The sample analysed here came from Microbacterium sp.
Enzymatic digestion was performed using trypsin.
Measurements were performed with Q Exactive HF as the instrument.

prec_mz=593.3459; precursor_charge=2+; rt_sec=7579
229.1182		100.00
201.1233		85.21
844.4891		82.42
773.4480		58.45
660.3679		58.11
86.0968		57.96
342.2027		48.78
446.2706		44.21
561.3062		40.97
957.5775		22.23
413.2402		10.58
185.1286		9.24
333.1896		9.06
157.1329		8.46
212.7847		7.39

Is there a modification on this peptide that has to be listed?
No, there is none to report.

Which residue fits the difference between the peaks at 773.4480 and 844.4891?
The two peaks differ by 71.0411; this matches alanine (A), residue mass 71.0371.

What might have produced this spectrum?
1. DLLALVDLASR (very strong)

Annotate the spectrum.
imm(L/I) 86.0968
internal LA-CO 157.1329
internal LA 185.1286
a2 201.1233
b2 229.1182
y3 333.1896
b3 342.2027
b4 413.2402
y4 446.2706
y5 561.3062
y6 660.3679
y7 773.4480
y8 844.4891
y9 957.5775

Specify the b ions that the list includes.
b2, b3 and b4.

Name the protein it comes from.
L-glutamate gamma-semialdehyde dehydrogenase (MLI01_22490, A0A4Y4BAM9, Microbacterium maritypicum), residues 674 to 684; the same sequence is also encoded elsewhere (other genes: 3).